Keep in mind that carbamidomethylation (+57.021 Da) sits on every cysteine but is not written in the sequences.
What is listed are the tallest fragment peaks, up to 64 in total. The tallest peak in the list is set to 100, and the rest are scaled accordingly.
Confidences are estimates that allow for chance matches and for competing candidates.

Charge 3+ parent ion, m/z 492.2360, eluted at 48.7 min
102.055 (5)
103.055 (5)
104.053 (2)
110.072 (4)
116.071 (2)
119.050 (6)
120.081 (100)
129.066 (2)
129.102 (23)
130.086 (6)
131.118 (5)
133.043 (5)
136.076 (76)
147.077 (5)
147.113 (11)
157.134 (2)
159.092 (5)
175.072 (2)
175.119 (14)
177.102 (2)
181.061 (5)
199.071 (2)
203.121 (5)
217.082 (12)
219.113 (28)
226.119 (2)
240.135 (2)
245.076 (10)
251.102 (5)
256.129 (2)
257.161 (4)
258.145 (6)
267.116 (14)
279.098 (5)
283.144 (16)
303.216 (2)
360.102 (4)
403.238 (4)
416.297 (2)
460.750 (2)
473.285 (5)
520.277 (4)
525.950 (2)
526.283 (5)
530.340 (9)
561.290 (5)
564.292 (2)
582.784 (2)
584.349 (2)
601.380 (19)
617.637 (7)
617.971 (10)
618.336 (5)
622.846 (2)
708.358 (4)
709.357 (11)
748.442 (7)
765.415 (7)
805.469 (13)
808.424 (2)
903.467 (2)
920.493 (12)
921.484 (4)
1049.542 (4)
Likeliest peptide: FYDEDGFANLRK
Certainty: near certain, 99%
Precursor mass error: -1.8 ppm | Bond coverage: 10 of 11 | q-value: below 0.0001 | Protein match: Translocon-associated protein subunit delta (DPMN_004582, A0A9D4MRZ3) | Protein positions: 107-118 | Taxon: Dreissena polymorpha | Order not fixed by the main ion series: F1-Y2
Ions assigned:
m/z 120.081: Imm-F
m/z 136.076: Imm-Y
m/z 219.113: internal FA
m/z 129.102: y1-H2O
m/z 601.380: y5
m/z 283.144: a2
m/z 805.469: y7
m/z 217.082: internal DE-CO
m/z 920.493: y8
m/z 147.113: y1
m/z 245.076: internal DE
m/z 530.340: y4
m/z 748.442: y6
m/z 130.086: y1-NH3
m/z 251.102: internal YD-CO
m/z 102.055: Imm-E
m/z 279.098: internal YD
m/z 403.238: y7 2+
m/z 257.161: y4-NH3 2+
m/z 360.102: internal DED
m/z 1049.542: y9
m/z 460.750: y8 2+
m/z 303.216: y2
m/z 903.467: y8-NH3
m/z 582.784: y10 2+
m/z 584.349: y5-NH3
m/z 416.297: y3

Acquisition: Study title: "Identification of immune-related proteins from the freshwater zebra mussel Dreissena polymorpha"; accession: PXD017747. Sample: Dreissena polymorpha. Proteins were digested with trypsin. The instrument used was Q Exactive HF.